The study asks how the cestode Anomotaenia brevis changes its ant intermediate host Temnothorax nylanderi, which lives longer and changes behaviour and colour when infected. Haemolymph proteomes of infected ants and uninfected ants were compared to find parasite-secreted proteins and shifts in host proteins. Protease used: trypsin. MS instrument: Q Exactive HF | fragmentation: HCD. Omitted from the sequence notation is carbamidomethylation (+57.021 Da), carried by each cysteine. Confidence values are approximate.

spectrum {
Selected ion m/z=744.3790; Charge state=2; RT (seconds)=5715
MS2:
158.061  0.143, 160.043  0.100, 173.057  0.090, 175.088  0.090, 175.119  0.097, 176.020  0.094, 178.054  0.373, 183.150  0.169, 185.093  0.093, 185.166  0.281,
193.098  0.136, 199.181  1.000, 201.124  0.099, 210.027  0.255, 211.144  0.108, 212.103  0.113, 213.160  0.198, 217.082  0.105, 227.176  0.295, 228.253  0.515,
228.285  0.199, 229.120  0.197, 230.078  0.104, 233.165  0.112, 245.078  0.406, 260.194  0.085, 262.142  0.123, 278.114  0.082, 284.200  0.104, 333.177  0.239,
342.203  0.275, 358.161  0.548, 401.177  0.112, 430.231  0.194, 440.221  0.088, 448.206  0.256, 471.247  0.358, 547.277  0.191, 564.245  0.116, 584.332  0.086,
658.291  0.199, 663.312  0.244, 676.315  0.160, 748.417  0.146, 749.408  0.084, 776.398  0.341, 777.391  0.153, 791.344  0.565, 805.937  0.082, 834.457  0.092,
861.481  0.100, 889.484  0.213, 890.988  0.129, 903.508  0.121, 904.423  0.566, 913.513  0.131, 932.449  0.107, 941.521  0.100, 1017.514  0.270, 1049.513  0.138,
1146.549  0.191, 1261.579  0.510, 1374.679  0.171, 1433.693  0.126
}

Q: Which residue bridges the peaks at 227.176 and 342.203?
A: A difference of 115.027 is observed; it matches aspartate (D), residue mass 115.027.

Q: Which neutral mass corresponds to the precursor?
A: 1486.743 Da, from (m/z − 1.00728) × 2.

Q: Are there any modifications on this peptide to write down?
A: Nope.

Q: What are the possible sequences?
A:
1) ILDELIDEVDADK (prob. 99%)

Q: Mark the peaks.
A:
- a2, 199.181
- y8, 904.423
- y7, 791.344
- int. LDE, 358.161
- y11, 1261.579
- int. DE, 245.078
- b4, 471.247
- b2, 227.176
- b3, 342.203
- y9, 1017.514
- y4, 448.206
- y3, 333.177
- int. LD, 229.120
- y10, 1146.549
- y5, 547.277
- y12, 1374.679
- y6, 676.315
- y2, 262.142
- int. DE-CO, 217.082
- int. LD-CO, 201.124
- b5, 584.332